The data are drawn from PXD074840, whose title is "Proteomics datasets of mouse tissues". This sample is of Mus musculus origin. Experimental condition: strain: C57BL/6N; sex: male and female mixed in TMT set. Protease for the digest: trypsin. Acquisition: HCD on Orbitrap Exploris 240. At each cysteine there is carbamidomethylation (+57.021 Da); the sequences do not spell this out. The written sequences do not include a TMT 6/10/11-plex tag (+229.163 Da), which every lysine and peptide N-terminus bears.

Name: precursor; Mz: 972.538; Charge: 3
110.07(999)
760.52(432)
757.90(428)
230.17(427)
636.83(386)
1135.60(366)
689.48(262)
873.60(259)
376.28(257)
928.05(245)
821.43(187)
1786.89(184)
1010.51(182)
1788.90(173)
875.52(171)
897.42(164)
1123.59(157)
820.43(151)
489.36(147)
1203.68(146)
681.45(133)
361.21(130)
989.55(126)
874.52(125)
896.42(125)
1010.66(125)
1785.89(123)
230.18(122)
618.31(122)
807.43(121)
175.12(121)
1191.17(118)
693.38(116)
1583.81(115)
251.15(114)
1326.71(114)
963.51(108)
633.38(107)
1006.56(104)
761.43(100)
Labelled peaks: y1 376.28, y3 633.38, y4 761.43, y5 874.52, y6 989.55, y8 1203.68, b6 875.52, b7 1006.56, b8 1135.60, b9++ 636.83, b10++ 693.38, b11++ 757.90, b12++ 807.43, int HL 251.15, immonium H 110.07, cleaved tag 230.17
Match: ILFTGNMEHLEVVTLDIQEQK
ID confidence: 0.99
Modified residues: only the fixed ones
Calculated monoisotopic mass: 2914.5880 Da
Share of listed intensity explained: 51%
Bond coverage: 13 of 20
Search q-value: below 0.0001
Precursor neutral mass: 2914.592 Da
Order not fixed by the main ion series: I1-N6, T14-L15, E19-Q20